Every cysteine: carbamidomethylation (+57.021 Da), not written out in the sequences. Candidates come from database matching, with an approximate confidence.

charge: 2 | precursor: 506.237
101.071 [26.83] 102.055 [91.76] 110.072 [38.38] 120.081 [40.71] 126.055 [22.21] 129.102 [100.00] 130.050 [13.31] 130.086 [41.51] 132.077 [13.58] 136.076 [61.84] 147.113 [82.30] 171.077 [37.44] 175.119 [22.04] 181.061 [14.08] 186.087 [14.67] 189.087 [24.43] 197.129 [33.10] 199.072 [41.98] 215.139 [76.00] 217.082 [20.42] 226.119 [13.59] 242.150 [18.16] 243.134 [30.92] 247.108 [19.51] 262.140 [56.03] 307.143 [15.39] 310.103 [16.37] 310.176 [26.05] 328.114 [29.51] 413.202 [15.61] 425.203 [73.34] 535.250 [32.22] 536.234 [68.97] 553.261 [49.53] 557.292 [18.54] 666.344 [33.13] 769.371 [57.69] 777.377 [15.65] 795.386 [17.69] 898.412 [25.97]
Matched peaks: 101.071 -> imm(Q); 102.055 -> a1; 129.102 -> y1-H2O; 130.086 -> y1-NH3; 136.076 -> imm(Y); 147.113 -> y1; 189.087 -> a2; 199.072 -> b2-H2O; 215.139 -> internal EI-CO; 217.082 -> b2; 242.150 -> internal IQ; 243.134 -> internal EI; 262.140 -> y2; 328.114 -> b3-H2O; 425.203 -> y3; 535.250 -> y4-H2O; 536.234 -> y4-NH3; 553.261 -> y4; 666.344 -> y5; 777.377 -> y6-H2O; 795.386 -> y6
Candidate peptides:
  ESEIQYDK, 0.99
Modifications: none; Molecular formula: C43H66N10O18; Matched intensity: 68%; Backbone bonds with an ion: 6 of 7; From protein: Metalloendopeptidase (LOC116287250, A0A6P8HAS9); Residues: 628-635; Residues the ladder does not order: E1-S2

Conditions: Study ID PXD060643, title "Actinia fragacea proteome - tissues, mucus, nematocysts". The specimen is from Actinia fragacea. The sample: extract: SDT buffer protein extract, trypsin digest. Peptides were produced with trypsin as the protease. Peptides were fragmented with HCD and the spectra were recorded on Q Exactive HF.